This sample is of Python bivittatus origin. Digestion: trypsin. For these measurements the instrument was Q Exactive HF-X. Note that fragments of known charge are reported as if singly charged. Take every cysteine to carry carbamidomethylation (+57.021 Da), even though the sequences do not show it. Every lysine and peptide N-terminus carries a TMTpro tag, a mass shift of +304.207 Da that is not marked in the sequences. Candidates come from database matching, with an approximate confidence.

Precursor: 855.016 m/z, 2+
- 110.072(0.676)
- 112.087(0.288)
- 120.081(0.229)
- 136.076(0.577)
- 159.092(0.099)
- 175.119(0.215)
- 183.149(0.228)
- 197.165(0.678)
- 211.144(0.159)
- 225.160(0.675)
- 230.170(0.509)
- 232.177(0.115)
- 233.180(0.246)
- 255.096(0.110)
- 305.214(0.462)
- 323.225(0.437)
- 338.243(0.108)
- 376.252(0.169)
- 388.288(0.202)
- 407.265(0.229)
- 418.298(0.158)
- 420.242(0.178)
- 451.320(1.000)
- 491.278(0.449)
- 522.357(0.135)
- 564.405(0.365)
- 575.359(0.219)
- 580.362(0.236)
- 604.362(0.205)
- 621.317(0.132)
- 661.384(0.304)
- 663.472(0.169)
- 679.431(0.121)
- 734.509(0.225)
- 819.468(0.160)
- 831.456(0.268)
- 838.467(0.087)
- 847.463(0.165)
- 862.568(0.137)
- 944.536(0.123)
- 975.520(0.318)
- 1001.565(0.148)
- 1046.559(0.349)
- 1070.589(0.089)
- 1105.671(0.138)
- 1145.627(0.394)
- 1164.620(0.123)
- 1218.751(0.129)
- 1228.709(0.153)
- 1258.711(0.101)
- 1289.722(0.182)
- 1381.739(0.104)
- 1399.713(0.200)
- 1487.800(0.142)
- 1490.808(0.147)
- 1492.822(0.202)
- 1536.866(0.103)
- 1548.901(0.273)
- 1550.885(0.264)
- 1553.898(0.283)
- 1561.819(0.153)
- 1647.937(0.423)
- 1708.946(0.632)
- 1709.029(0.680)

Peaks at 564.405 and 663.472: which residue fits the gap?
The peaks are 99.067 apart, matching valine (V) with residue mass 99.068.

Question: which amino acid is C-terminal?
Lysine [K].

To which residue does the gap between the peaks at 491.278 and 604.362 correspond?
The gap equals 113.084 and corresponds to leucine or isoleucine (L/I), which has a residue mass of 113.084.

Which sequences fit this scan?
ADLGWQAVLK
Certainty: 99%

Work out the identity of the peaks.
y1 at 451.320, y2 at 564.405, y3 at 663.472, y4 at 734.509, y5 at 862.568, y7 at 1105.671, y8 at 1218.751, b1 at 376.252, b2 at 491.278, b3 at 604.362, b4 at 661.384, b5 at 847.463, b6 at 975.520, b7 at 1046.559, b8 at 1145.627, b9 at 1258.711, a5 at 819.468, prec at 1709.029, immonium W at 159.092, intact tag at 305.214

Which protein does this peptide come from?
Nuclear-interacting partner of ALK-like isoform X1 (LOC103061009, A0A9F2WKR7), residues 169 to 178.

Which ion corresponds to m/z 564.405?
You are looking at y2 at m/z 564.405, which corresponds to the last 2 residues (LK), charge 1+.

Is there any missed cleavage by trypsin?
No.

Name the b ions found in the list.
b1, b2, b3, b4, b5, b6, b7, b8 and b9.